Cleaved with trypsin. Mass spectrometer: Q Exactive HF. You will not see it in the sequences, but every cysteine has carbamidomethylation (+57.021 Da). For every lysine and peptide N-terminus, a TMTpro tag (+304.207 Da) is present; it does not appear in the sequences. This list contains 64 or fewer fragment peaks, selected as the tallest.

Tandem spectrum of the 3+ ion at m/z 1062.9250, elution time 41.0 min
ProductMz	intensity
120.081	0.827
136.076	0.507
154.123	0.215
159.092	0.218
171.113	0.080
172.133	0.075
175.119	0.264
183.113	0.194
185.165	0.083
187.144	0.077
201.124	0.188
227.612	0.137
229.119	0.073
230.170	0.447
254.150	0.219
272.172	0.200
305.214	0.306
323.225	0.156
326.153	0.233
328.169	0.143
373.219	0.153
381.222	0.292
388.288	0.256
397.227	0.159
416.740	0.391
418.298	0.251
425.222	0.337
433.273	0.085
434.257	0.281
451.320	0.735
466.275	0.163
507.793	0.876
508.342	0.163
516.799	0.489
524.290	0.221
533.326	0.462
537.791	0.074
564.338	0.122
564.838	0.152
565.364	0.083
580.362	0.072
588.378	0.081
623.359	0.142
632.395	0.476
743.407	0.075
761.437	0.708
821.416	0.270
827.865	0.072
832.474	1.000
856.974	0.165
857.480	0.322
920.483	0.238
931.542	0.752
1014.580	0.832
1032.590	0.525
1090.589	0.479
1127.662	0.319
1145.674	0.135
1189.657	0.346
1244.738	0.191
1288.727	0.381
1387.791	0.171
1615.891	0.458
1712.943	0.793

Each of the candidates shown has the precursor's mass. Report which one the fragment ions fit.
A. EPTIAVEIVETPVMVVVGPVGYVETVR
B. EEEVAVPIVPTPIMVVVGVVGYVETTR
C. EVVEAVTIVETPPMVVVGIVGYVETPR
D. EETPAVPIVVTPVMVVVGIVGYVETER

Option: C; peptide: EVVEAVTIVETPPMVVVGIVGYVETPR. Matched fragment ions of the b and y series: 2 for A, 2 for B, 21 for C and 2 for D.

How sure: 99%
Matched peaks: 136.076 = imm. Y; 171.113 = internal AV; 175.119 = y1; 183.113 = internal VT-H2O; 201.124 = internal VT; 229.119 = internal VE; 272.172 = y2; 305.214 = whole tag; 326.153 = internal PPM; 328.169 = internal PMV; 373.219 = y3; 425.222 = internal PPMV; 434.257 = b1; 524.290 = internal PPMVV; 533.326 = b2; 623.359 = internal PPMVVV; 632.395 = b3; 761.437 = b4; 821.416 = y7; 832.474 = b5; 856.974 = y16^2; 857.480 = y16^2 13C; 920.483 = y8; 931.542 = b6; 1014.580 = b7-H2O; 1032.590 = b7; 1090.589 = y10; 1127.662 = b8-H2O; 1145.674 = b8; 1189.657 = y11; 1244.738 = b9; 1288.727 = y12; 1387.791 = y13; 1615.891 = y15; 1712.943 = y16